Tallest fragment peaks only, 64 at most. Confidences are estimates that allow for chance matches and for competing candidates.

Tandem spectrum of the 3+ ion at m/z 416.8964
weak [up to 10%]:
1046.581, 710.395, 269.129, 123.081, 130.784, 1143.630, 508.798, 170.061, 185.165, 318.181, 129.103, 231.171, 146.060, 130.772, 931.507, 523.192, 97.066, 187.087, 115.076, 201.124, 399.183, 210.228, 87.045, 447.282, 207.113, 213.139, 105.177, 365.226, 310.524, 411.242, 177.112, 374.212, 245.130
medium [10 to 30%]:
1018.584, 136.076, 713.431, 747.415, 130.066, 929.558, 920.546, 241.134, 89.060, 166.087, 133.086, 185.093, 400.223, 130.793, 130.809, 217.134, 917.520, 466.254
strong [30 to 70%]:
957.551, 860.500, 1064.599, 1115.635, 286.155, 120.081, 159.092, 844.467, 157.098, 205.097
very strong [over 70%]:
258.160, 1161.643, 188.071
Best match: SPFSRKLDLW (prob. 99%)
Modified residues: none
Chemical formula: C59H89N15O15
Theoretical neutral mass: 1247.6663 Da
Error: +0.9 ppm
Matched intensity: 30%
Cleavages seen: 5 of 9
Peak annotations: 120.081 (immonium F) | 157.098 (a(2)) | 159.092 (immonium W) | 185.093 (b(2)) | 187.087 (y(1)-H2O) | 205.097 (y(1)) | 318.181 (y(2)) | 400.223 (b(7)-NH3(2+)) | 466.254 (b(8)(2+)) | 917.520 (y(7)) | 931.507 (b(8)) | 1046.581 (y(8)-H2O) | 1064.599 (y(8)) | 1143.630 (y(9)-H2O) | 1161.643 (y(9))

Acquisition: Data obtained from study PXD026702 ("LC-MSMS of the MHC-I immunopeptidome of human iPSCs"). Sample origin: Homo sapiens. Experimental condition: strain: Fibro-iPSC; material: cells; treatment: interferon gamma; dose: 40 ng/mL; time: 72 hours; extract: MHC class I immunoprecipitation (W6/32). Note that the peptides were measured with no protease digestion. Measured on Q Exactive HF.